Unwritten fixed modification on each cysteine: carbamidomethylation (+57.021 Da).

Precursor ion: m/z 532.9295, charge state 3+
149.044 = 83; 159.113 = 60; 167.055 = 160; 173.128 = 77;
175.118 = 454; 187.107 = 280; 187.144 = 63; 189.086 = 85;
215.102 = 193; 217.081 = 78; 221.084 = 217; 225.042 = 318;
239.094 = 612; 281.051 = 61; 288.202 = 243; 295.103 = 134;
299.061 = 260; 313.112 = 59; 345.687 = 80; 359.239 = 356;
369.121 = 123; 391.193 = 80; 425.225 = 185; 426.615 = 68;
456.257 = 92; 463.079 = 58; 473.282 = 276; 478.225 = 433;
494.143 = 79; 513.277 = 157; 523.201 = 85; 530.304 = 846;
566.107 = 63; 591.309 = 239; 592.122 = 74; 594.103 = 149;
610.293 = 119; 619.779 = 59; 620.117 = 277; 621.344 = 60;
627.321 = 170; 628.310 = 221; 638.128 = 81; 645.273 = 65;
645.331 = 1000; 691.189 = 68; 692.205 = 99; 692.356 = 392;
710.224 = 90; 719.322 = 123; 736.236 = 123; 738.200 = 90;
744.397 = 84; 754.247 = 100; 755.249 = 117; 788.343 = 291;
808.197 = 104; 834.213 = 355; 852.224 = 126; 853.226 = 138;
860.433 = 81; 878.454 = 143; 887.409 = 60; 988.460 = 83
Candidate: RQS[Phospho]APVSVTLSTDR - secure
Elemental formula: C62H110N21O26P; Calculated mass: 1595.7668 Da; Precursor error: -0.1 ppm; Share of listed intensity explained: 23%; Bond coverage: 7 of 13; Measured neutral mass: 1595.767 Da; Residues the ladder does not order: R1-A4, P5-V6, S7-V8, T12-D13
Annotated peaks:
149.044 = 83 <n/a>; 159.113 = 60 <n/a>; 167.055 = 160 <n/a>; 173.128 = 77 <n/a>;
175.118 = 454 <y1>; 187.107 = 280 <n/a>; 187.144 = 63 <n/a>; 189.086 = 85 <n/a>;
215.102 = 193 <n/a>; 217.081 = 78 <n/a>; 221.084 = 217 <n/a>; 225.042 = 318 <n/a>;
239.094 = 612 <n/a>; 281.051 = 61 <n/a>; 288.202 = 243 <n/a>; 295.103 = 134 <n/a>;
299.061 = 260 <n/a>; 313.112 = 59 <n/a>; 345.687 = 80 <n/a>; 359.239 = 356 <n/a>;
369.121 = 123 <n/a>; 391.193 = 80 <y3>; 425.225 = 185 <b4-H3PO4>; 426.615 = 68 <n/a>;
456.257 = 92 <n/a>; 463.079 = 58 <n/a>; 473.282 = 276 <n/a>; 478.225 = 433 <y4>;
494.143 = 79 <n/a>; 513.277 = 157 <n/a>; 523.201 = 85 <b4>; 530.304 = 846 <n/a>;
566.107 = 63 <n/a>; 591.309 = 239 <y5>; 592.122 = 74 <n/a>; 594.103 = 149 <n/a>;
610.293 = 119 <n/a>; 619.779 = 59 <n/a>; 620.117 = 277 <n/a>; 621.344 = 60 <b6-H3PO4>;
627.321 = 170 <n/a>; 628.310 = 221 <n/a>; 638.128 = 81 <n/a>; 645.273 = 65 <n/a>;
645.331 = 1000 <n/a>; 691.189 = 68 <n/a>; 692.205 = 99 <n/a>; 692.356 = 392 <y6>;
710.224 = 90 <n/a>; 719.322 = 123 <b6>; 736.236 = 123 <n/a>; 738.200 = 90 <n/a>;
744.397 = 84 <n/a>; 754.247 = 100 <n/a>; 755.249 = 117 <n/a>; 788.343 = 291 <b7-H2O>;
808.197 = 104 <n/a>; 834.213 = 355 <n/a>; 852.224 = 126 <n/a>; 853.226 = 138 <n/a>;
860.433 = 81 <n/a>; 878.454 = 143 <y8>; 887.409 = 60 <b8-H2O>; 988.460 = 83 <b9-H2O>

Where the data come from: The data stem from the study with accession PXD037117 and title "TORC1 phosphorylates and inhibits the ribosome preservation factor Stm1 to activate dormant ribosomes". Species in the dataset: Saccharomyces cerevisiae and Homo sapiens. For these measurements the instrument was Orbitrap Fusion Lumos.